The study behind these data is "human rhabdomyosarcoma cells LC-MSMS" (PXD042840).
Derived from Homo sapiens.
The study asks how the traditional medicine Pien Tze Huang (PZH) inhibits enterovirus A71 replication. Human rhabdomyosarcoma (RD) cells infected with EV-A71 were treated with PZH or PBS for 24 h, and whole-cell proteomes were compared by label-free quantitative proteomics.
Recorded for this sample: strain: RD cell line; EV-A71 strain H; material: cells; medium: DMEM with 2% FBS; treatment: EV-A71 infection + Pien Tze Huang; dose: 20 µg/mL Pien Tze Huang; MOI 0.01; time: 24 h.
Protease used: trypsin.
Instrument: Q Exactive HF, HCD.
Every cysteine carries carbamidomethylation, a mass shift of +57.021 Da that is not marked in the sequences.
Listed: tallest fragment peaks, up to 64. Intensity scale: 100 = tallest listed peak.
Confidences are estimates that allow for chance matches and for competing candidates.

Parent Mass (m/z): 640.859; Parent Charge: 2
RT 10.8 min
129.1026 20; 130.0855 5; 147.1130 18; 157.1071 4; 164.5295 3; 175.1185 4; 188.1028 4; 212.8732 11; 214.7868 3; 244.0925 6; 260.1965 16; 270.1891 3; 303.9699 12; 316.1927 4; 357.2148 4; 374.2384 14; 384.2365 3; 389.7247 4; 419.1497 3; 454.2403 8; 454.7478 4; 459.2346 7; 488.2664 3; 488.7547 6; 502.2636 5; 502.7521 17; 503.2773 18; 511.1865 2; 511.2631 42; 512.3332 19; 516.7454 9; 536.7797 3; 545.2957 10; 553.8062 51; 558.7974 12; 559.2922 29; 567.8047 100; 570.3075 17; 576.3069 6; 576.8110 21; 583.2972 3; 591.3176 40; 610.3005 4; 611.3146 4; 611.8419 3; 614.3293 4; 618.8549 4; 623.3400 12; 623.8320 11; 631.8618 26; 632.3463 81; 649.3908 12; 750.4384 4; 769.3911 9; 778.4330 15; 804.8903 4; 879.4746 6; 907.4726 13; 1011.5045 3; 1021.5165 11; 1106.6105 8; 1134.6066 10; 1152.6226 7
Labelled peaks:
| m/z | ion |
|---|---|
| 129.10 | y(1)-H2O+ |
| 130.09 | y(1)-NH3+ |
| 147.11 | y(1)+ |
| 244.09 | int EN |
| 260.20 | y(2)+ |
| 270.19 | b(2)+ |
| 316.19 | b(5)-H2O++ |
| 357.21 | y(3)-NH3+ |
| 374.24 | y(3)+ |
| 384.24 | b(3)+ |
| 389.72 | b(6)++ |
| 454.24 | b(7)++ |
| 502.26 | b(8)-H2O++ |
| 502.75 | b(8)-NH3++ |
| 503.28 | y(4)+ |
| 511.26 | b(8)++ |
| 512.33 | b(4)+ |
| 553.81 | y(9)-H2O++ |
| 558.80 | b(9)-H2O++ |
| 559.29 | b(9)-NH3++ |
| 567.80 | b(9)++ |
| 631.86 | precursor-H2O++ |
| 632.35 | precursor-NH3++ |
| 649.39 | b(5)+ |
| 750.44 | a(6)+ |
| 769.39 | y(6)+ |
| 778.43 | b(6)+ |
| 879.47 | y(7)-H2O+ |
| 907.47 | b(7)+ |
| 1021.52 | b(8)+ |
| 1106.61 | y(9)-H2O+ |
| 1134.61 | b(9)+ |
ID: RLNKHEENLK
Conf.: very strong, 99%
Modified residues: none | Bonds covered: 8 of 9 | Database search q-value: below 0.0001 | Taxon: Homo sapiens